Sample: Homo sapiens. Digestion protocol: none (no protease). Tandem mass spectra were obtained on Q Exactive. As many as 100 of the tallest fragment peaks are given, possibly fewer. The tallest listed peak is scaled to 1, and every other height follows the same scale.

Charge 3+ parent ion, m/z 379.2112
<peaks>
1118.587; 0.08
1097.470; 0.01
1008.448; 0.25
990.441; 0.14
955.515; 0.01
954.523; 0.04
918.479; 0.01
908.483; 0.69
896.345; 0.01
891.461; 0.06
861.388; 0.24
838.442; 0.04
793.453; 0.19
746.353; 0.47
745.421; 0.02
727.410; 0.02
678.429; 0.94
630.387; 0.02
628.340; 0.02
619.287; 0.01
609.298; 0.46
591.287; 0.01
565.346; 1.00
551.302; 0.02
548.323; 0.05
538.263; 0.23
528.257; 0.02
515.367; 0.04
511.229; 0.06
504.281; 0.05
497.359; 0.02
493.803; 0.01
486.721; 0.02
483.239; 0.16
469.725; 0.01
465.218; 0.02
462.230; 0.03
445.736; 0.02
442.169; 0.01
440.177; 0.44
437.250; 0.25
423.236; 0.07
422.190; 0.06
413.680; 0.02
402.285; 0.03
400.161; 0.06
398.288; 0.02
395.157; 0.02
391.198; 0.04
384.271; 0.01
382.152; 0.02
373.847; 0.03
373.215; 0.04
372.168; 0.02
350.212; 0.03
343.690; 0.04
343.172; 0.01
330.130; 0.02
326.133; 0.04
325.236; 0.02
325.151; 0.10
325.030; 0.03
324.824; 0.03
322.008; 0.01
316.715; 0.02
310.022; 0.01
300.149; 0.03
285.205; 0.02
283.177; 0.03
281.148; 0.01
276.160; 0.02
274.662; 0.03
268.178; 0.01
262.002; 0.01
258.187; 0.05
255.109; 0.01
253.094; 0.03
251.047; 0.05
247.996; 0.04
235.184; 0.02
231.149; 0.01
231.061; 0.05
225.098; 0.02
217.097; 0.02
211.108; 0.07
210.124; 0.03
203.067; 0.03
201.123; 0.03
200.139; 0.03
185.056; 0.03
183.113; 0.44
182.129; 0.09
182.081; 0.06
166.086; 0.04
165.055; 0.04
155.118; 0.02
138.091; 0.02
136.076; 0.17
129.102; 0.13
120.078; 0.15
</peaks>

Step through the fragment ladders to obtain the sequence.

Charge 3+ and m/z 379.2112 put the neutral mass of the precursor at 1134.612 Da.

The y-ion series, read from the C-terminus, with a start of 19.018 (water plus a proton):
y1 182.081: +163.063 = Y
y2 281.148: +99.067 = V
y3 437.250: +156.102 = R
y4 565.346: +128.096 = K
y5 678.429: +113.083 = L/I
y6 793.453: +115.024 = D
y7 908.483: +115.030 = D
From the final y ion to the full peptide (MH+): 227.14 = possibly A + R, or L/I + N, or Q + V (order not shown)

Putting the steps together: [227.14 Da]DDLKRVY. This is not a full sequence. Each L may be isoleucine.

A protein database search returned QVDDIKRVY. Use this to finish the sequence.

Gap 227.14 -> QV (227.127)
Peptide mass: 1134.603 Da (calculated).

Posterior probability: 99%
Annotation: [(182.081, "y1"), (281.148, "y2"), (437.250, "y3"), (565.346, "y4"), (283.177, "y4^2"), (678.429, "y5"), (793.453, "y6"), (908.483, "y7"), (504.281, "y8^2"), (954.523, "b8"), (548.323, "y4-17"), (274.662, "y4-17^2"), (891.461, "y7-17"), (445.736, "y7-18^2"), (210.124, "b2-18"), (211.108, "b2-17"), (325.151, "b3-18"), (326.133, "b3-17"), (440.177, "b4-18"), (838.442, "b7-17"), (200.139, "a2"), (203.067, "int DD-28"), (231.061, "int DD"), (285.205, "int KR"), (330.130, "int VDD"), (384.271, "int KRV"), (398.288, "int IKR"), (497.359, "int IKRV"), (136.076, "Imm-Y")]
Probable co-eluting peptide: KFDHADRTF/3 at m/z 379.52, with y1 166.086, b3 391.198, y3 423.236, b4 528.257, y4 538.263, y5 609.298, y6 746.353, y7 861.388, y8 1008.448